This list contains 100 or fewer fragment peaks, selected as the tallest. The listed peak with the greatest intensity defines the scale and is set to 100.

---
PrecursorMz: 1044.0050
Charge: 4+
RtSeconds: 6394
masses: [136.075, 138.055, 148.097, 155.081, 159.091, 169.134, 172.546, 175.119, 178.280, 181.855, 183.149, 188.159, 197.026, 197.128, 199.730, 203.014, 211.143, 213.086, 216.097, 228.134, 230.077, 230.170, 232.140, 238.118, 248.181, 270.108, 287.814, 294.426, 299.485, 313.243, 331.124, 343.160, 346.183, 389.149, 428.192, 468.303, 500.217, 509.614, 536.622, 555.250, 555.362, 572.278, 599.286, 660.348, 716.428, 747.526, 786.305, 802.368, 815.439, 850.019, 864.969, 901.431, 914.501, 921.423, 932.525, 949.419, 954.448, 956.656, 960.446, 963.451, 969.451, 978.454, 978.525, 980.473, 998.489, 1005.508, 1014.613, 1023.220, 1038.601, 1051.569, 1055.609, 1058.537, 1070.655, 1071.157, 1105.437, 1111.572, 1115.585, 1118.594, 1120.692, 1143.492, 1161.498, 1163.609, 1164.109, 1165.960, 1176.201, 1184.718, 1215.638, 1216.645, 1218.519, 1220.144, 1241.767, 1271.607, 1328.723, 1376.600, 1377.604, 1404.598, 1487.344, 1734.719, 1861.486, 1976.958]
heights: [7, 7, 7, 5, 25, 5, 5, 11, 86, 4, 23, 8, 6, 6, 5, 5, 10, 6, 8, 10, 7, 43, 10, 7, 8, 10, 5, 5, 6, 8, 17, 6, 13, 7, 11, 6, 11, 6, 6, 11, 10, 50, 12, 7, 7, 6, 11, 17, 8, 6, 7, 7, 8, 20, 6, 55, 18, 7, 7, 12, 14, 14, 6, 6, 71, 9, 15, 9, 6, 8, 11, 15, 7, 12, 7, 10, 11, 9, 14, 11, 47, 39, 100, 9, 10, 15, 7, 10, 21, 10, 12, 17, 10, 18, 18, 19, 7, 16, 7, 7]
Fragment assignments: 175.119 [y1 +R] | 232.140 [y2 +G] | 346.183 [y3 +N] | 238.118 [y4++ +E] | 572.278 [y5 +P] | 802.368 [y7 +TE] | 901.431 [y8 +V] | 998.489 [y9 +P] | 1111.572 [y10 +L] | 1271.607 [y11 +C[Carbamidomethyl]] | 978.525 [y15++] | 1058.537 [y16++ +C[Carbamidomethyl]] | 1163.609 [y18++ +PI] | 1220.144 [y19++ +I] | 228.134 [b2 +IN] | 660.348 [b5 +FRE] | 949.419 [b7 +C[Carbamidomethyl]E] | 1161.498 [b9 +PD] | 1218.519 [b10 +G] | 1404.598 [b11 +W] | 1734.719 [b14 +TND] | 555.250 [y5-NH3] | 980.473 [y9-H2O] | 1143.492 [b9-H2O] | 921.423 [a7] | 1376.600 [a11] | 270.108 [int PDG] | 331.124 [int TND] | 343.160 [int NDI] | 389.149 [int C[Carbamidomethyl]EV] | 500.217 [int PIC[Carbamidomethyl]E] | 599.286 [int PIC[Carbamidomethyl]EV] | 716.428 [int VVK[TMT6plex]C[Carbamidomethyl]] | 159.091 [imm W] | 230.170 [cleaved tag] | 1164.109 [y18++ 13C] | 1377.604 [a11 13C]
Candidate: INFREC[Carbamidomethyl]EPDGWTNDIPIC[Carbamidomethyl]EVVK[TMT6plex]C[Carbamidomethyl]LPVTEPENGR [almost certain]
Chemical formula: C177[13C]4H283N48[15N]O58S3
Monoisotopic mass: 4171.9968 Da
Explained intensity: 56%
Cleavages seen: 20 of 32
Stretches of unproven order: I1-N2, F3-E5, C6-E7, P8-D9, T12-D14, P16-I17, E19-K22, T27-E28

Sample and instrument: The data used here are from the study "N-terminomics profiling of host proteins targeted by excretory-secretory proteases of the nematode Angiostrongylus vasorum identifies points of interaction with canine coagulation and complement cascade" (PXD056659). The study's record names Canis lupus familiaris and Angiostrongylus vasorum. Sample conditions: material: plasma (citrate); health: healthy; tmt channels: Angiostrongylus vasorum ESP-treated and PBS control, 5 dogs each; extract: post-polymer N-terminal peptides (TAILS). enzyme=trypsin. The spectra come from Orbitrap Fusion Lumos, and fragmentation was by HCD.